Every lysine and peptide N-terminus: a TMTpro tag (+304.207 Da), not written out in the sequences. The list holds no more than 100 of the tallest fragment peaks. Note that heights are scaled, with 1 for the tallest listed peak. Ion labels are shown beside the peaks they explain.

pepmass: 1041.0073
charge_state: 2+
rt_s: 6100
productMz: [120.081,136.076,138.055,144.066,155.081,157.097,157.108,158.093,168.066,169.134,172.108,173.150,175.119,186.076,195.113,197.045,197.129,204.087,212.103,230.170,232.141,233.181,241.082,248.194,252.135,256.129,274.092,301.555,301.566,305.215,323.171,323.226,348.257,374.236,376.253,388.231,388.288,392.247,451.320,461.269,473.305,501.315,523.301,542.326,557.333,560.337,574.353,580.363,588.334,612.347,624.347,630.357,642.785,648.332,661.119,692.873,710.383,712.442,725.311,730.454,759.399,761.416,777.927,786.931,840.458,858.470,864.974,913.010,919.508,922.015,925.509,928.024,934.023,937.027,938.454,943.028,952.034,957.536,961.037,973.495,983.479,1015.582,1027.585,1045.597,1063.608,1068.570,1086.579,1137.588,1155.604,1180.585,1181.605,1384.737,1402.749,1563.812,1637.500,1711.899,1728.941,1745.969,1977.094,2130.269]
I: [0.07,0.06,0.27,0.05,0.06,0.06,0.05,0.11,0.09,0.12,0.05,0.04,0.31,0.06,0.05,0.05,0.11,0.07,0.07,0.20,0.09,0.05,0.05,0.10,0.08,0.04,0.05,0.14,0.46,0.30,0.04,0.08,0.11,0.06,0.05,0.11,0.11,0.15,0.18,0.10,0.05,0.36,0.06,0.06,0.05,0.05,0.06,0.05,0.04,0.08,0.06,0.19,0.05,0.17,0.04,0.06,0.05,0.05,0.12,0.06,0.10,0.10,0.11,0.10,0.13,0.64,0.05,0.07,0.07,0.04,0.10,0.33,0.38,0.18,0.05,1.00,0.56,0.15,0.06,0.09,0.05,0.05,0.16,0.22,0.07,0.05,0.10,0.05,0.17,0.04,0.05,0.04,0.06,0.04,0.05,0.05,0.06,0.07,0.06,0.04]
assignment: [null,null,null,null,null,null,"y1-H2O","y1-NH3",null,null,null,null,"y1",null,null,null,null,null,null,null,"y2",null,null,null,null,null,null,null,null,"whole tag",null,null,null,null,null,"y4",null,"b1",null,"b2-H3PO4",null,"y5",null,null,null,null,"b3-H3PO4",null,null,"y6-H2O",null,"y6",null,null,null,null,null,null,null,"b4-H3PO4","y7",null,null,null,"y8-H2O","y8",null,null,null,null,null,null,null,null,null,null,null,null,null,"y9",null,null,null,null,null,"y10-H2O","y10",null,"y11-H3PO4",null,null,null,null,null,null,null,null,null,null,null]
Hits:
* SS(ph)IRS(ph)IDVEELGVGR - 0.95
Mods: phosphorylation on S2 and phosphorylation on S5
Elemental formula: C75[13C]7H144N22[15N]2O34P2
Precursor mass error: +3.5 ppm
Bonds covered: 10 of 14
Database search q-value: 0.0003
Taxon: Mus musculus
Order not fixed by the main ion series: S2-S5, G12-V13

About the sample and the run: Organism: Mus musculus. The sample was digested using trypsin. These are HCD spectra acquired on Q Exactive HF.